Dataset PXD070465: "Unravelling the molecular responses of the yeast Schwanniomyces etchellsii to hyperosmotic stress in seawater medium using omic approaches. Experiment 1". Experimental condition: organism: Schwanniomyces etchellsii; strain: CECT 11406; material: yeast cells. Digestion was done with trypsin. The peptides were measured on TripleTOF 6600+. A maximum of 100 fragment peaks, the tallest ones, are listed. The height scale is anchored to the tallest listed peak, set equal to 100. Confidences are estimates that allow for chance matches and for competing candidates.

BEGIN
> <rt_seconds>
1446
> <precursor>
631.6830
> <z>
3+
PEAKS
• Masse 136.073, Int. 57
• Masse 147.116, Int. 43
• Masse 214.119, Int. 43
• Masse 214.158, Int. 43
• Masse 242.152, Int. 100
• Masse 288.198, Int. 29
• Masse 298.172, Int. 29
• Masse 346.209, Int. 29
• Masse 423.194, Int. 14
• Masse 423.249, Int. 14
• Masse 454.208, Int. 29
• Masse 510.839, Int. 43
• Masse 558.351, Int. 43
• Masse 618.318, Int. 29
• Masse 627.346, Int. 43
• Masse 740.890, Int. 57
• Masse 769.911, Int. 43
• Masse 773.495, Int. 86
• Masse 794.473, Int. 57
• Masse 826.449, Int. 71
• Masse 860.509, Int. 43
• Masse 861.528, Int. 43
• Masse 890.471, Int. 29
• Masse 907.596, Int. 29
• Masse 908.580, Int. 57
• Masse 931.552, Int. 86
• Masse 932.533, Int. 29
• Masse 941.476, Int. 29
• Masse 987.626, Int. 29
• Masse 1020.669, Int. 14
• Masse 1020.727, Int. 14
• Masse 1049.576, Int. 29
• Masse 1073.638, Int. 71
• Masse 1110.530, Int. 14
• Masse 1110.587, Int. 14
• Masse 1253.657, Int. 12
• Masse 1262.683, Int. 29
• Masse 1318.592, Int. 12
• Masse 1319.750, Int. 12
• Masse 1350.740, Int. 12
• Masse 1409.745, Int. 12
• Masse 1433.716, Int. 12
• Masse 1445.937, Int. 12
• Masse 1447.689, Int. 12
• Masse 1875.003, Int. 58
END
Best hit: QIIEGVSYLHSLGLAHR
Reliability: 0.90
Modifications: none
Chemical formula: C85H137N25O24
Calculated mass: 1892.0268 Da
Share of listed intensity explained: 22%
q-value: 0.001
Neutral mass: 1892.027 Da
Fragment assignments: 214.158 -> a_2; 242.152 -> b_2; 627.346 -> y_11^2; 769.911 -> y_14^2; 826.449 -> y_15^2; 890.471 -> b_8; 1253.657 -> y_11; 1409.745 -> y_13